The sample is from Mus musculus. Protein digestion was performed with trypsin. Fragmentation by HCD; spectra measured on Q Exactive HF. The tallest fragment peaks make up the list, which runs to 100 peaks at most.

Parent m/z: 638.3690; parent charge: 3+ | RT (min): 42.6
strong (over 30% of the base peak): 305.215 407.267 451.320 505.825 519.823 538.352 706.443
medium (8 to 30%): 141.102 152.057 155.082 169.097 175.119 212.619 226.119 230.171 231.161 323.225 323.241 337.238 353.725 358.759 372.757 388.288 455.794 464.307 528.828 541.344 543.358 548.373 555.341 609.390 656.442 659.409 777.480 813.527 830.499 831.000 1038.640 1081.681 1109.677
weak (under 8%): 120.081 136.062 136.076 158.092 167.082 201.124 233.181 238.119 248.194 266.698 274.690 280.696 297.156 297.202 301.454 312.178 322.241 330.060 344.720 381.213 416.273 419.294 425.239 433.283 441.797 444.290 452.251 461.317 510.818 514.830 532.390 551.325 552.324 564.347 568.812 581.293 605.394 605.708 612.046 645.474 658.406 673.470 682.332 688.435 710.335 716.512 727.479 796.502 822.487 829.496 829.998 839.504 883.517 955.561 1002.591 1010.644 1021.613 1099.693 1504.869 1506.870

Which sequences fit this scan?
{"[TMTpro]-RVIAS[Phospho]PQAPASK[TMTpro]": "99%"}

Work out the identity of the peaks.
141.10 internal AP-CO; 169.10 internal AP; 226.12 internal PQ; 231.16 b1^2; 280.70 b2^2; 297.16 internal PQA; 305.22 cleaved tag; 337.24 b3^2; 344.72 y4-H2O^2; 353.73 y4^2; 372.76 b4^2; 407.27 b5-H3PO4^2; 451.32 y1; 455.79 b6-H3PO4^2; 461.32 b1; 519.82 b7-H3PO4^2; 532.39 a2; 538.35 y2; 543.36 b2-NH3; 555.34 b8-H3PO4^2; 568.81 b7^2; 605.71 p-H3PO4^3; 609.39 y3; 645.47 a3; 656.44 b3-NH3; 673.47 b3; 688.44 y4-H2O; 706.44 y4; 727.48 b4-NH3; 777.48 y5; 813.53 b5-H3PO4; 1002.59 y7; 1038.64 b7-H3PO4; 1109.68 b8-H3PO4

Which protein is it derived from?
Coiled-coil domain-containing protein 86 (Ccdc86, Q9JJ89), residues 279 to 290.

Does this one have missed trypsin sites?
1 (after R1).

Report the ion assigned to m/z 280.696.
m/z 280.696 is identified as b2^2, representing the first 2 residues (RV), charge 2+.